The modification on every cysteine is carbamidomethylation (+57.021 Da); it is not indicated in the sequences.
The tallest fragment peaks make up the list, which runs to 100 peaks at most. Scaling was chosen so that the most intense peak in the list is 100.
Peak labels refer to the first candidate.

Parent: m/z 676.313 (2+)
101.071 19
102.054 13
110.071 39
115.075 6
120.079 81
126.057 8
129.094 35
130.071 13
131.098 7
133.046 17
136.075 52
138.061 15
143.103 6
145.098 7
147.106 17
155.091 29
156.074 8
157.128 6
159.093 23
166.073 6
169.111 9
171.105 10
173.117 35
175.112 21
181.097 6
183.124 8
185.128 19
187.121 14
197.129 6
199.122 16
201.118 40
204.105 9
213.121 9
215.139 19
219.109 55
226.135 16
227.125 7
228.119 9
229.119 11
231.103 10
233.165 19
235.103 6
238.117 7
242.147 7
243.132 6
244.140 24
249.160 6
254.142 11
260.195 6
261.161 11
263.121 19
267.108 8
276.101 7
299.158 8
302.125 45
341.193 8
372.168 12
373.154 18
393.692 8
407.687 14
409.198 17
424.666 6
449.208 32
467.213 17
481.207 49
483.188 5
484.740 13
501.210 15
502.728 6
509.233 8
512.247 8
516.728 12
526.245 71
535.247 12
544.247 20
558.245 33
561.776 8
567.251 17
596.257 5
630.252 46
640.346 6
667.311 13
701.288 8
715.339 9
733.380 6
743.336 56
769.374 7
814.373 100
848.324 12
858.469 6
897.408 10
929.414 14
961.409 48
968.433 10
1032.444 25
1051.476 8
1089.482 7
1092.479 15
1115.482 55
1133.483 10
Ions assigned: 372.17 [b3 +FSH], 501.21 [b4 +E], 630.25 [b5 +E], 743.34 [b6 +I], 814.37 [b7 +A], 407.69 [b7++], 961.41 [b8 +M[Oxidation]], 481.21 [b8++], 1032.44 [b9 +A], 516.73 [b9++], 1133.48 [b10 +T], 567.25 [b10++], 102.05 [y1-H2O], 897.41 [b8-CH4SO], 1115.48 [b10-H2O], 558.25 [b10-H2O++], 715.34 [a6], 667.31 [precursor-H2O++], 509.23 [int HEEI], 110.07 [immonium H], 120.08 [immonium F]
Best match: FSHEEIAM[Oxidation]ATVT, high
Mods: oxidation on M8
Formula: C58H90N14O21S
Monoisotopic mass: 1350.6126 Da
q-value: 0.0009
Protein: Fructose-bisphosphate aldolase A (ALDOA, P04075)
Neutral mass: 1350.611 Da
Termini: one end was not made by the enzyme

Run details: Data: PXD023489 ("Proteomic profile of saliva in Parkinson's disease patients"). Biological source: Homo sapiens. Conditions of this sample: material: saliva. Proteolysis: trypsin. The data come from Q Exactive.